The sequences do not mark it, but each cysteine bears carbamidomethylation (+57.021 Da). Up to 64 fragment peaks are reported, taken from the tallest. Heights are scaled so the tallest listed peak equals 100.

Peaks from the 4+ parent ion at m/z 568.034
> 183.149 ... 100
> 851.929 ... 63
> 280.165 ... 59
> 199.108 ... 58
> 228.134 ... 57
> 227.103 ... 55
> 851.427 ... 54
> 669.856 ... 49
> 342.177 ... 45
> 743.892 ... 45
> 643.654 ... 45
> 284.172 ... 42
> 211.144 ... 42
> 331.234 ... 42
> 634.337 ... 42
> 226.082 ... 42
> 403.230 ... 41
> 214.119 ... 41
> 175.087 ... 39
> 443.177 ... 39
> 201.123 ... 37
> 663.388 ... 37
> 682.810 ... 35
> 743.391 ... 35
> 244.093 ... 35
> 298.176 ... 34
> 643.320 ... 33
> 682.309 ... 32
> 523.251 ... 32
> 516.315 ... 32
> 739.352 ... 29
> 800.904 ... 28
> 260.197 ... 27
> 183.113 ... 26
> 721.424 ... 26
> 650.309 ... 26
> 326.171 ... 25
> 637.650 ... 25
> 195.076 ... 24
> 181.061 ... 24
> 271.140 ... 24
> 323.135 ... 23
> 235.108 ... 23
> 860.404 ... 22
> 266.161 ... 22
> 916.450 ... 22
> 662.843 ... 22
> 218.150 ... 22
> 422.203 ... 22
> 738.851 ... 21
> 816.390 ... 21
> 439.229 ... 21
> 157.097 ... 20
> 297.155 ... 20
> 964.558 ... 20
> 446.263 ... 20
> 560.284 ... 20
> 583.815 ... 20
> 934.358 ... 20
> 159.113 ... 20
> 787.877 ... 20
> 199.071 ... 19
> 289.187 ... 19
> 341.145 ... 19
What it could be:
* AGVNPETDFATW[+15.9949]DKFKDALK (75%)
Neutral mass: 2268.107 Da
Interpreted peaks:
| m/z | ion |
|---|---|
| 851.929 | y14^2+ 13C |
| 228.134 | b3 |
| 851.427 | y14^2+ |
| 669.856 | y11^2+ |
| 342.177 | b4 |
| 743.892 | y12^2+ 13C |
| 643.654 | y16^3+ 13C |
| 331.234 | y3 |
| 634.337 | y10^2+ |
| 443.177 | int(PETD) |
| 743.391 | y12^2+ |
| 643.320 | y16^3+ |
| 800.904 | y13^2+ |
| 260.197 | y2 |
| 721.424 | y6 |
| 271.140 | int(GVN) |
| 323.135 | int(NPE-18) |
| 422.203 | b5-17 |
| 439.229 | b5 |
| 446.263 | y4 |
| 583.815 | y9^2+ |
| 341.145 | int(NPE) |

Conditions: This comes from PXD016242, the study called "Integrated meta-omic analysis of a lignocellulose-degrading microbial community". Sample conditions: organism: SEM1b microbial consortium (Ruminiclostridium thermocellum, Coprothermobacter proteolyticus, Methanothermobacter thermautotrophicus and others); material: cells from culture; medium: spruce cellulose medium; time: 23 h. Digestion enzyme: trypsin. Spectra were recorded on Q Exactive using HCD fragmentation.